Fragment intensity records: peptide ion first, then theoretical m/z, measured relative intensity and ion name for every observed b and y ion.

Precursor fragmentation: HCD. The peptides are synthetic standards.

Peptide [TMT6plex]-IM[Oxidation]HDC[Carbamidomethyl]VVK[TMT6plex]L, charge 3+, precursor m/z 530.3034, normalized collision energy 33
132.102 1.0 [y1]
314.178 13.0 [b3^2]
343.254 5.0 [b1]
371.691 64.0 [b4^2]
451.707 80.0 [b5^2]
489.360 91.0 [y2]
490.290 14.0 [b2]
501.241 29.0 [b6^2]
550.310 3.0 [y7^2]
550.775 7.0 [b7^2]
588.428 100.0 [y3]
627.349 11.0 [b3]
687.497 28.0 [y4]
742.376 5.0 [b4]
847.527 19.0 [y5]
902.406 2.0 [b5]
962.554 7.0 [y6]
1001.475 1.0 [b6]

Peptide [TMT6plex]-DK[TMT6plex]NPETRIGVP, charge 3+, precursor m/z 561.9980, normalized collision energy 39
116.071 100.0 [y1]
215.139 6.0 [y2]
345.197 54.0 [b1]
351.731 21.0 [b2^2]
408.753 79.0 [b3^2]
434.748 1.0 [y8^2]
457.279 8.0 [b4^2]
521.800 73.0 [b5^2]
541.346 4.0 [y5]
572.324 18.0 [b6^2]
650.375 5.0 [b7^2]
670.398 30.0 [y10^2]
702.455 1.0 [b2]
735.427 11.0 [b9^2]
784.962 5.0 [b10^2]
816.498 5.0 [b3]
868.489 24.0 [y8]
982.532 5.0 [y9]
1042.593 1.0 [b5]

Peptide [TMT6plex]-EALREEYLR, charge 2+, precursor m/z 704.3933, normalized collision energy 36
175.119 100.0 [y1]
288.203 7.0 [y2]
350.221 4.0 [b4^2]
359.213 17.0 [b1]
430.250 10.0 [b2]
451.266 28.0 [y3]
479.264 6.0 [b6^2]
525.291 40.0 [y8^2]
543.334 8.0 [b3]
560.795 10.0 [b7^2]
580.309 18.0 [y4]
617.337 18.0 [b8^2]
699.435 6.0 [b4]
709.352 11.0 [y5]
828.478 9.0 [b5]
957.520 21.0 [b6]
978.537 5.0 [y7]
1049.574 8.0 [y8]
1120.584 10.0 [b7]
1233.668 45.0 [b8]

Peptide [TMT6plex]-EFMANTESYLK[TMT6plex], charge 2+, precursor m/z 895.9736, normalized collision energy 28
359.213 62.5 [b1]
376.276 100.0 [y1]
489.360 43.8 [y2]
506.281 50.0 [b2]
637.322 75.0 [b3]
652.423 25.0 [y3]
708.359 50.0 [b4]
739.455 62.5 [y4]
822.402 25.0 [b5]
868.498 18.8 [y5]
923.449 31.2 [b6]
969.545 31.2 [y6]
1052.492 37.5 [b7]
1083.588 43.8 [y7]
1139.524 25.0 [b8]
1154.625 50.0 [y8]
1285.666 37.5 [y9]
1302.587 18.8 [b9]
1415.671 37.5 [b10]
1432.734 37.5 [y10]

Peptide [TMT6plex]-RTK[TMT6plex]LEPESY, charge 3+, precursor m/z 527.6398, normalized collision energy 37
182.081 83.0 [y1]
193.639 4.0 [b1^2]
269.113 53.0 [y2]
386.271 7.0 [b1]
422.792 8.0 [b3^2]
479.334 15.0 [b4^2]
495.209 22.0 [y4]
543.855 94.0 [b5^2]
592.382 16.0 [b6^2]
656.903 100.0 [b7^2]
700.419 22.0 [b8^2]

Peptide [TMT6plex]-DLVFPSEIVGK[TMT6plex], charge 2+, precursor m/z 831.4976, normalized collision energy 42
345.197 100.0 [b1]
376.276 23.0 [y1]
433.297 44.0 [y2]
458.281 93.0 [b2]
532.366 25.0 [y3]
557.350 68.0 [b3]
645.450 8.0 [y4]
704.418 24.0 [b4]
774.492 5.0 [y5]
801.471 3.0 [b5]
861.524 5.0 [y6]
888.503 2.0 [b6]
958.577 21.0 [y7]
1017.545 5.0 [b7]
1105.646 7.0 [y8]
1130.630 2.0 [b8]
1204.714 2.0 [y9]

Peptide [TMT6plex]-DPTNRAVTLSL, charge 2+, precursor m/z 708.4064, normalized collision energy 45
132.102 8.0 [y1]
219.134 16.0 [y2]
345.197 100.0 [b1]
407.224 18.0 [b5^2]
442.250 7.0 [b2]
442.743 5.0 [b6^2]
492.277 2.0 [b7^2]
542.801 6.0 [b8^2]
543.298 22.0 [b3]
599.343 3.0 [b9^2]
642.859 4.0 [b10^2]
657.341 11.0 [b4]
759.472 3.0 [y7]
873.515 3.0 [y8]
1071.616 56.0 [y10]
1084.595 2.0 [b8]

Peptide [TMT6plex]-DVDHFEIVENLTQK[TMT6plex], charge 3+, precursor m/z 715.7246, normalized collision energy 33
345.197 9.0 [b1]
348.679 32.0 [b4^2]
376.276 22.0 [y1]
422.214 19.0 [b5^2]
486.735 100.0 [b6^2]
504.334 17.0 [y2]
543.277 32.0 [b7^2]
559.292 17.0 [b3]
592.811 8.0 [b8^2]
605.382 24.0 [y3]
657.332 9.0 [b9^2]
696.351 17.0 [b4]
714.354 4.0 [b10^2]
718.466 6.0 [y4]
770.896 3.0 [b11^2]
832.509 8.0 [y5]
843.420 3.0 [b5]
961.552 10.0 [y6]
972.462 5.0 [b6]
1060.620 5.0 [y7]
1085.547 3.0 [b7]
1173.704 3.0 [y8]

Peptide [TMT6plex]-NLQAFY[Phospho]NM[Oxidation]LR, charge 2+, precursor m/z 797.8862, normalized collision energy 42
175.119 74.0 [y1]
288.203 30.0 [y2]
344.213 100.0 [b1]
457.297 47.0 [b2]
585.356 61.0 [b3]
656.393 55.0 [b4]
803.461 32.0 [b5]
1046.491 6.0 [b6]
1160.534 5.0 [b7]

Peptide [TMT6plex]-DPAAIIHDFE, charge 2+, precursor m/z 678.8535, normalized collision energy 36
148.060 2.0 [y1]
295.129 2.0 [y2]
345.197 27.0 [b1]
410.156 1.0 [y3]
474.279 19.0 [b7^2]
513.287 7.0 [b3]
531.793 76.0 [b8^2]
547.215 24.0 [y4]
584.324 64.0 [b4]
605.327 7.0 [b9^2]
660.299 4.0 [y5]
697.408 100.0 [b5]
810.492 69.0 [b6]
1012.510 2.0 [y9]

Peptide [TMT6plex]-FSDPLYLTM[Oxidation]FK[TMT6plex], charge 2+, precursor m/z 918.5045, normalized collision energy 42
376.276 22.0 [y1]
377.239 22.0 [b1]
464.271 15.0 [b2]
523.344 16.0 [y2]
579.298 100.0 [b3]
676.350 8.0 [b4]
771.427 2.0 [y4]
789.434 16.0 [b5]
952.498 10.0 [b6]
1065.582 3.0 [b7]
1166.630 2.0 [b8]